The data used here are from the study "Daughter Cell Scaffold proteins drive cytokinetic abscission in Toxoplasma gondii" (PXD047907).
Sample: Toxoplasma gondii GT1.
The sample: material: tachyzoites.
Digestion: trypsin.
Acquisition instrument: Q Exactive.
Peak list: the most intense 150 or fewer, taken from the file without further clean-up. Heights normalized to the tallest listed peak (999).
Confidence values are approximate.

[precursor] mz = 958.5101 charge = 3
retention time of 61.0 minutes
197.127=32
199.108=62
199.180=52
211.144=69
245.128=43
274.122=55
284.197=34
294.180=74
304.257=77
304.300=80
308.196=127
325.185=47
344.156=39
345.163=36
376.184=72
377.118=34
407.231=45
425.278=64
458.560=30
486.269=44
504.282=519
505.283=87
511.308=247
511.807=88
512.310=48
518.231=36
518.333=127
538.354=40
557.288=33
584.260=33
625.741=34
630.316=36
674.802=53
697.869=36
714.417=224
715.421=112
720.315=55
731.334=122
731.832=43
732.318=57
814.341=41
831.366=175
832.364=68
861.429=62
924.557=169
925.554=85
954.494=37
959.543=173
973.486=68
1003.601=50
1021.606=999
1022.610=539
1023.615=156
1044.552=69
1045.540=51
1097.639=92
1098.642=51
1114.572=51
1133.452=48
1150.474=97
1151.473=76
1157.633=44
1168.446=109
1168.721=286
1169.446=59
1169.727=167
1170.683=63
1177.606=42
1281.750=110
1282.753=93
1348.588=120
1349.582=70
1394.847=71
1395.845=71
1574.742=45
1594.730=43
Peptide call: LC[+57.0215]TDQNVSSYPTILIFPPLPLPPYK
Confidence: probable
Molecular formula: C136H209N29O37S
Calculated monoisotopic mass: 2872.5085 Da
Share of listed intensity explained: 64%
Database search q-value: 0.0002
Stretches of unproven order: L1-C2, T3-V7, S8-I13, I15-F16, P18-L19, P20-L21, P23-K25
Assignments:
- internal-PT, 199.108
- internal-PL, 211.144
- internal-FP, 245.128
- b2, 274.122
- internal-PPL, 308.196
- y3, 407.231
- internal-PTIL, 425.278
- y4-H2O, 486.269
- y4, 504.282
- y4 M+1, 505.283
- y9 2+, 511.308
- y9 2+ M+1, 511.807
- y9 2+ M+2, 512.310
- internal-PPLPL, 518.333
- y6, 714.417
- y6 M+1, 715.421
- b7-NH3, 814.341
- b7, 831.366
- b7 M+1, 832.364
- y8, 924.557
- y8 M+1, 925.554
- y9, 1021.606
- y9 M+1, 1022.610
- y9 M+2, 1023.615
- b10-H2O, 1150.474
- b10-H2O M+1, 1151.473
- y11, 1281.750
- y11 M+1, 1282.753
- b12-H2O, 1348.588
- b12-H2O M+1, 1349.582
- y12, 1394.847
- y12 M+1, 1395.845
- b14-H2O, 1574.742